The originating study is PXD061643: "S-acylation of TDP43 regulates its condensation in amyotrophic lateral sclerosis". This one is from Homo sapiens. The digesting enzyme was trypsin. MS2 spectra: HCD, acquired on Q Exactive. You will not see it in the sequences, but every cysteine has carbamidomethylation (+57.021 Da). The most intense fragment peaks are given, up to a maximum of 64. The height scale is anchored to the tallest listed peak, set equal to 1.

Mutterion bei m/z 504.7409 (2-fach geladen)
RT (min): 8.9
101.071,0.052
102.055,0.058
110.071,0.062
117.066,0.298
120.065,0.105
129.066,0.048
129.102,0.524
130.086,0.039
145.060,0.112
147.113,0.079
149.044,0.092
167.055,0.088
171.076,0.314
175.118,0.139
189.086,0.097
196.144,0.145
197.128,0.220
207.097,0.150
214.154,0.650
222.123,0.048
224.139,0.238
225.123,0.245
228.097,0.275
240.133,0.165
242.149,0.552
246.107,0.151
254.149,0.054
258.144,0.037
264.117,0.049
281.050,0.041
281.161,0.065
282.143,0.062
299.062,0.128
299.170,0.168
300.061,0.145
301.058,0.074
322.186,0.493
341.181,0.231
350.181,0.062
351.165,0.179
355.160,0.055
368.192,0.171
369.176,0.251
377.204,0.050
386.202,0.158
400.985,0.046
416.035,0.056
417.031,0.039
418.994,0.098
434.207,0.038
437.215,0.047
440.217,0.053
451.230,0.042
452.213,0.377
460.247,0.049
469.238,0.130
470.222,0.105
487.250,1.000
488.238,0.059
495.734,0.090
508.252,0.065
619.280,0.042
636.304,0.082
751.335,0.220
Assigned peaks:
175.118 y1
322.186 y2
437.215 y3
508.252 y4
636.304 y5
751.335 y6
440.217 y7++
258.144 b2
619.280 y5-NH3
240.133 b2-H2O
355.160 b3-H2O
102.055 a1
495.734 prec-H2O++
101.071 Imm-Q
Top candidate: EKDQADFR
P(correct): 0.99
Theoretical neutral mass: 1007.4672 Da
Mass error: +0.0 ppm
Share of listed intensity explained: 16%
Cleavages seen: 7 of 7
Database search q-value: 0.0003
From protein: Far upstream element-binding protein 3 (FUBP3, Q96I24)
Residues: 234-241
Organism: Homo sapiens
Stretches of unproven order: none